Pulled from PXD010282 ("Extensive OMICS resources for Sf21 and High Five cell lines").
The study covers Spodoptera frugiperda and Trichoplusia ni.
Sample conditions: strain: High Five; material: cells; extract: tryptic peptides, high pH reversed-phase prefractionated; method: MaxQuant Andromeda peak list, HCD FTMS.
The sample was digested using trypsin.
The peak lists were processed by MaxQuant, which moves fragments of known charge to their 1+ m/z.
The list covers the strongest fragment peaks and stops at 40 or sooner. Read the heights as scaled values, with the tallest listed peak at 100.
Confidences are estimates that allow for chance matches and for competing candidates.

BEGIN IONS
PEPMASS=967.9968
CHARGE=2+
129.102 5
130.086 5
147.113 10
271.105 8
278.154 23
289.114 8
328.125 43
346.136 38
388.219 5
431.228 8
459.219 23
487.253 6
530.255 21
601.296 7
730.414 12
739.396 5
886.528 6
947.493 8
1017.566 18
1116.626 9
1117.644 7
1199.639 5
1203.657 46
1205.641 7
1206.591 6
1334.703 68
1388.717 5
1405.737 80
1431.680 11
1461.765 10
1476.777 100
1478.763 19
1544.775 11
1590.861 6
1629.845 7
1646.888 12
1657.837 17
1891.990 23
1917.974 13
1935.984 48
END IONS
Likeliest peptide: (carb)-SGTGIAAMSVMRPELIMK
Assignment confidence: 0.90
Not ruled out: n/a
Elemental formula: C81H143N23O25S3
Theoretical neutral mass: 1933.9788 Da
Error: +0.1 ppm
Intensity explained: 78%
Bond coverage: 14 of 17
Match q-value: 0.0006
Neutral mass: 1933.979 Da
Stretches of unproven order: S1-T3, P13-E14
Interpreted peaks:
129.102  y1-H2O
130.086  y1-NH3
147.113  y1
271.105  b3-H2O
278.154  y2
289.114  b3
328.125  b4-H2O
346.136  b4
431.228  a5
459.219  b5
530.255  b6
601.296  b7
730.414  y6
886.528  y7
1017.566  y8
1116.626  y9
1203.657  y10
1334.703  y11
1388.717  y12-NH3
1405.737  y12
1431.680  b14
1476.777  y13
1544.775  b15
1629.845  y15-NH3
1646.888  y15
1657.837  b16